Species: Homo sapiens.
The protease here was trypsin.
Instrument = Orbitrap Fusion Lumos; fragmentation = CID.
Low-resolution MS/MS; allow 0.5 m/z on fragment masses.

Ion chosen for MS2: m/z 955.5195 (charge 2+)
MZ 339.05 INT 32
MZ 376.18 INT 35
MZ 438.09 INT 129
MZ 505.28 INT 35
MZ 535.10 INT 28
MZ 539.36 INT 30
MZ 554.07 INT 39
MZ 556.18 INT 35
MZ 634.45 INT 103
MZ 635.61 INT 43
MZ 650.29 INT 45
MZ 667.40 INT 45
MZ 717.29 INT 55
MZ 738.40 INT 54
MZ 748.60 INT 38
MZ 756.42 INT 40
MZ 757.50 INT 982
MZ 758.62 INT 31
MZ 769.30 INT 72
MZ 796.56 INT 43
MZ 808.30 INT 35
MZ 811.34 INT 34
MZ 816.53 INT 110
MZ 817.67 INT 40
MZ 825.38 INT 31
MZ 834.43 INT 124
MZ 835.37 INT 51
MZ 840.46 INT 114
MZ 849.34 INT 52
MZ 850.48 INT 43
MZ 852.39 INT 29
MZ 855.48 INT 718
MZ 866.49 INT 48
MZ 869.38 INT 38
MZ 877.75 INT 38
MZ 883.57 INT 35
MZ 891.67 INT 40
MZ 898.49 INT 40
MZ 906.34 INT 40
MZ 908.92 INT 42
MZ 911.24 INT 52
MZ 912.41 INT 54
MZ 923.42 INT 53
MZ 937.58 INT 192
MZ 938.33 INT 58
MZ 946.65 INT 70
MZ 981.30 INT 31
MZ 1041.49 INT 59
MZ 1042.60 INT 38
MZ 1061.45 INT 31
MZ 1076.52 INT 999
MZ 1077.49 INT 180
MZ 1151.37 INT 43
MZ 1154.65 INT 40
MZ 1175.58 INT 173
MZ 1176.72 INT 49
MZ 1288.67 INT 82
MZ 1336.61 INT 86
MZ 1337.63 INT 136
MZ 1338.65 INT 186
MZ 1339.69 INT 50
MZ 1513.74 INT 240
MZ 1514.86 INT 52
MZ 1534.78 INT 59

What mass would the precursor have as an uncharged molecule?
1909.024 Da, obtained as 2 × (m/z − 1.00728).

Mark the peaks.
1076.52: y7, 757.50: y11++, 855.48: y13++, 1513.74: y11, 1077.49: y7 13C, 1175.58: y8, 834.43: b8, 816.53: b8-H2O, 1288.67: y9, 946.65: p-H2O++, 1534.78: b14, 1514.86: y11 13C, 835.37: b8 13C, 1176.72: y8 13C, 817.67: b8-H2O 13C, 505.28: y2, 376.18: y1

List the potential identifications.
SLPVPQLVPETEDEK[TMT6plex] (0.99)

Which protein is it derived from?
Cytosolic acyl coenzyme A thioester hydrolase (ACOT7, O00154), residues 341 to 355.

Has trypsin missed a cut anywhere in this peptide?
No missed cleavages.

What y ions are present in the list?
y1, y2, y7, y8, y9, y11 and y13.